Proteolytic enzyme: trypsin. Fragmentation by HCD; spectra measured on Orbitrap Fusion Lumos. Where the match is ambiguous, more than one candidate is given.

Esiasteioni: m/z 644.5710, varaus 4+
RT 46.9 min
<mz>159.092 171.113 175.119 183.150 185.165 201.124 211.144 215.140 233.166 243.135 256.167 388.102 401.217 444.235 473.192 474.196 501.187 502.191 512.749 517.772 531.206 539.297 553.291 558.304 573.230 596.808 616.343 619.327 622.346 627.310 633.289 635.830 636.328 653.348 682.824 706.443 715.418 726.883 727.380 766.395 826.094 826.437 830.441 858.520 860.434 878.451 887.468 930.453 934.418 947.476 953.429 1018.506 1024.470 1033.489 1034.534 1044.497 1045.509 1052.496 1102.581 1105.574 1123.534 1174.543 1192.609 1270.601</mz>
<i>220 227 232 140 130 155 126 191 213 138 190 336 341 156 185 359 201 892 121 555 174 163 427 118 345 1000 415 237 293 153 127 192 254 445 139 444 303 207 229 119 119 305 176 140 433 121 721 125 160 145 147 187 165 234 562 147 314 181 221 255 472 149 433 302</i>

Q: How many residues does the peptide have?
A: The peptide has 23 residues.

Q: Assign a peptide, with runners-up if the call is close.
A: VANILHDDC[+71.0371]AFLSAFGDVSKPER (strong)

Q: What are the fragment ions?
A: {"171.113": "b2", "175.119": "y1", "201.124": "internal LS", "401.217": "y3", "444.235": "y8^2+", "517.772": "y9^2+", "553.291": "y10^2+", "596.808": "y11^2+", "616.343": "y5", "653.348": "y12^2+", "715.418": "y6", "726.883": "y13^2+", "727.380": "y13^2+ isotope", "830.441": "y7", "860.434": "b8-H2O", "878.451": "b8", "887.468": "y8", "1024.470": "y18-NH3^2+", "1034.534": "y9", "1052.496": "b9", "1105.574": "y10", "1123.534": "b10", "1192.609": "y11", "1270.601": "b11"}

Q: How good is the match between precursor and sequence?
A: That is an error of +0.5 ppm, since the calculated m/z is 644.5707.

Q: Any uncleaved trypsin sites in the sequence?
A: There are none.

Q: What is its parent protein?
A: Endoplasmic reticulum resident protein 44 (ERP44, Q9BS26), residues 181 to 203.

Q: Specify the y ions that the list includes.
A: y1, y3, y5, y6, y7, y8, y9, y10, y11, y12 and y13.